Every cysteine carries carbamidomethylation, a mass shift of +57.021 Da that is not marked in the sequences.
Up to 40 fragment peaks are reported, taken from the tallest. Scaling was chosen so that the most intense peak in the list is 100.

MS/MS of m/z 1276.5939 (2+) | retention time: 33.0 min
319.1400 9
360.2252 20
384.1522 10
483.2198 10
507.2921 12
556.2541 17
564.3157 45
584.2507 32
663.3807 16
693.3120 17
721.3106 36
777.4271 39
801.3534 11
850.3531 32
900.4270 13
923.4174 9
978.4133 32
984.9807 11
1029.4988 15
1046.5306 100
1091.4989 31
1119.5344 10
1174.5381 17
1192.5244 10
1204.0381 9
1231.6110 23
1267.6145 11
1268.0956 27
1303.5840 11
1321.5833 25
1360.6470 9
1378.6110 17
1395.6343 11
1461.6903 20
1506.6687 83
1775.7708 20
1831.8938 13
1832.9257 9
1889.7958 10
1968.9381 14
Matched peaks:
* 360.2252 = y3
* 507.2921 = y4
* 564.3157 = y5
* 663.3807 = y6
* 777.4271 = y7
* 1046.5306 = y10
* 1231.6110 = y12
* 1360.6470 = y13
* 1461.6903 = y14
* 1831.8938 = y17
* 1968.9381 = y18
* 984.9807 = y18++
* 584.2507 = b5
* 721.3106 = b6
* 850.3531 = b7
* 978.4133 = b8
* 1091.4989 = b9
* 1321.5833 = b11
* 1378.6110 = b12
* 1506.6687 = b13
* 1775.7708 = b16
* 1029.4988 = y10-NH3
* 1174.5381 = b10-H2O
* 1303.5840 = b11-H2O
* 556.2541 = a5
* 693.3120 = a6
* 1268.0956 = precursor-NH3++
* 319.1400 = internal-GFN
* 384.1522 = internal-PGDN
* 483.2198 = internal-PGDNV
Sequence: SVEMHHEQLTEGQPGDNVGFNVK
Assignment confidence: confident
Modified residues: none | Molecular formula: C108H166N32O38S | Calculated monoisotopic mass: 2551.1762 Da | Precursor error: -1.1 ppm | Explained intensity: 88% | Cleavages seen: 14 of 22

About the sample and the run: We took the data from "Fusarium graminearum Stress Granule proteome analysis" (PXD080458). organism=Fusarium graminearum. Sample conditions: extract: stress granule-enriched fraction. The sample was digested using trypsin. Mass spectrometer used: Q Exactive.